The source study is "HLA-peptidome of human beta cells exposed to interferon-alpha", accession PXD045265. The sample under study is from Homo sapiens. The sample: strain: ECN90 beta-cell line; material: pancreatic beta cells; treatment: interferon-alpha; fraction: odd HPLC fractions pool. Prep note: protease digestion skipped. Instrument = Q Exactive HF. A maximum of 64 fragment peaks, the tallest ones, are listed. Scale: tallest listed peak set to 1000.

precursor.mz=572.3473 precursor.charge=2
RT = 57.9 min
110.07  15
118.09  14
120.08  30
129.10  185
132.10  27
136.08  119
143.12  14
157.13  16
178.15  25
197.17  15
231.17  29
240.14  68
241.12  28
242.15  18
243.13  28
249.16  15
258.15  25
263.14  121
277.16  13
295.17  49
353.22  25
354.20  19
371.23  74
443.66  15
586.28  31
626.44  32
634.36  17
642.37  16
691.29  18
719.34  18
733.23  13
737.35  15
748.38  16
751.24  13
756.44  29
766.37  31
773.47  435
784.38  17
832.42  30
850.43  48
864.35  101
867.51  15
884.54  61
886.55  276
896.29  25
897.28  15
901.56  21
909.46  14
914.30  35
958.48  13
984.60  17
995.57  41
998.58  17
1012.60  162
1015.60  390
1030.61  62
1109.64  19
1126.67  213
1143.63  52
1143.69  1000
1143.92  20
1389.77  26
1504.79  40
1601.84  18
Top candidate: KEIPRIFQI, almost certain, 99%
Elemental formula: C54H90N14O13
Monoisotopic mass: 1142.6812 Da
Explained intensity: 63%
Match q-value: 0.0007
Species: Homo sapiens
Explained peaks:
y1+: 132.10
y6+: 773.47
y7+: 886.55
y8+: 1015.60
b2+: 258.15
b3+: 371.23
b7+: 884.54
b8+: 1012.60
y2-H2O+: 242.15
y2-NH3+: 243.13
y6-NH3+: 756.44
y8-NH3+: 998.58
b2-H2O+: 240.14
b2-NH3+: 241.12
b3-H2O+: 353.22
b3-NH3+: 354.20
b7-NH3+: 867.51
b8-NH3+: 995.57
a8+: 984.60
parent+: 1143.69
PRIFQ internal: 642.37
immonium F: 120.08